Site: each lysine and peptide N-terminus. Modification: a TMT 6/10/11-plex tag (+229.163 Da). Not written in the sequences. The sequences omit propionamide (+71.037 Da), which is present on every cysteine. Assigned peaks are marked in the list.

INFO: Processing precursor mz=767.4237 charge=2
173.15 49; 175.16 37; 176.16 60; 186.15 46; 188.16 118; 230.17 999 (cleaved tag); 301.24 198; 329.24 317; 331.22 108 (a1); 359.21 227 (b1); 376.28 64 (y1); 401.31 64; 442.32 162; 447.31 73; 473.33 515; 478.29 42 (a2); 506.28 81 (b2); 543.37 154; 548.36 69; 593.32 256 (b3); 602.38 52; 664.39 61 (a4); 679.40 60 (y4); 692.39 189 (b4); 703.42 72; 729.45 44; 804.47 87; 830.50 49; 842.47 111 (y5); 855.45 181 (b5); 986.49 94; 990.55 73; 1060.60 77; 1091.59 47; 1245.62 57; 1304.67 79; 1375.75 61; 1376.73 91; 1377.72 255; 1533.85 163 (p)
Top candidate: EFSVYGVM[Oxidation]K
ID confidence: very strong
Molecular formula: C65[13C]8H114N12[15N]2O19S
Calculated mass: 1532.8314 Da
Precursor error: +0.9 ppm
Intensity explained: 46%
Source protein: SUN domain-containing protein 3 (Sun3, Q5SS91)
Organism: Mus musculus

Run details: Sample from Mus musculus. Recorded for this sample: material: brain myelin; mixed conditions: wild type and FA2H knockout at 6, 13 and 17 months. Proteins were cut into peptides with trypsin. Data were collected on LTQ Orbitrap Velos. Fragment m/z values are singly charged equivalents where a charge could be assigned, and as recorded otherwise.